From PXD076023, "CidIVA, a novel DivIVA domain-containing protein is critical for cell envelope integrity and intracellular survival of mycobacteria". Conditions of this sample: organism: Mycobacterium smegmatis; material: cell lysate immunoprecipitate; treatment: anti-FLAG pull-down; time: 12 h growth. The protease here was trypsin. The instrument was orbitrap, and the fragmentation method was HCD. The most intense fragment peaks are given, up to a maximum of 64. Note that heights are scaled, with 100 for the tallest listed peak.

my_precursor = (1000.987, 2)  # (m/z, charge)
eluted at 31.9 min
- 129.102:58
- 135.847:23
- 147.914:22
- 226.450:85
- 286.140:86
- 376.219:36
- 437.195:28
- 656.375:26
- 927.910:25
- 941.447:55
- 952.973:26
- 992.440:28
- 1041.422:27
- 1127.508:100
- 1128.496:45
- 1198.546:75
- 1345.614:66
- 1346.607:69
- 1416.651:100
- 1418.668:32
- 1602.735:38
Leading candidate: GEVLSVAFAGEGQHQDTGAK - fairly high, 90%
Calculated mass: 1999.9599 Da | Matched intensity: 62% | Bond coverage: 7 of 19 | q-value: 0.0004 | Order not fixed by the main ion series: G1-V3, L4-V6, G10-E11, G12-D16, T17-K20
Peak assignments: 129.10: y1-H2O+, 286.14: b3+, 376.22: y4+, 941.45: y9+, 1127.51: y11+, 1198.55: y12+, 1345.61: y13+, 1346.61: y13+ isotope, 1416.65: y14+